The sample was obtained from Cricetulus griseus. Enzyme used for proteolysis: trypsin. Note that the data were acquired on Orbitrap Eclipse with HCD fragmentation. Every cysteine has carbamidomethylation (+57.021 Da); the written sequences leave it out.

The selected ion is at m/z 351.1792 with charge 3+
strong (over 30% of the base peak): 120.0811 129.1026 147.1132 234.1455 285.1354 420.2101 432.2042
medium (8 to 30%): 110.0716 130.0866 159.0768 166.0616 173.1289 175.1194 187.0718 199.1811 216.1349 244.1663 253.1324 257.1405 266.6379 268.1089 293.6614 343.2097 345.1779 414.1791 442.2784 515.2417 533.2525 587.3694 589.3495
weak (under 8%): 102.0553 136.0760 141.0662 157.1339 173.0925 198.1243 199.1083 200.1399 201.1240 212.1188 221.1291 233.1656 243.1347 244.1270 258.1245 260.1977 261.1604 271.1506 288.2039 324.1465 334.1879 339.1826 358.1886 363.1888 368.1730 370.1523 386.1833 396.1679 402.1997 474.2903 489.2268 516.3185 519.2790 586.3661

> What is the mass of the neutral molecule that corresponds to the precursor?
Using (m/z − 1.00728) × 3, the mass is 1050.516 Da.

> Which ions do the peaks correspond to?
* 102.06 = imm(E)
* 110.07 = imm(H)
* 120.08 = imm(F)
* 129.10 = y1-H2O
* 130.09 = y1-NH3
* 147.11 = y1
* 159.08 = int. GE-CO
* 173.09 = y3-H2O²⁺
* 173.13 = int. TV-CO
* 187.07 = int. GE
* 201.12 = int. TV
* 216.13 = y2-H2O
* 234.15 = y2
* 257.14 = a2
* 258.12 = b4-H2O²⁺
* 285.14 = b2
* 345.18 = b6²⁺
* 363.19 = y3
* 368.17 = int. HFT-H2O
* 386.18 = int. HFT
* 402.20 = y4-H2O
* 420.21 = y4
* 432.20 = b3
* 515.24 = b4-H2O
* 519.28 = y5
* 533.25 = b4

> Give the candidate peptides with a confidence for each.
{"FHFTVGESK": "99%"}

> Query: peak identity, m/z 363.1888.
The m/z 363.1888 peak is y3, meaning the last 3 residues (ESK), charge 1+.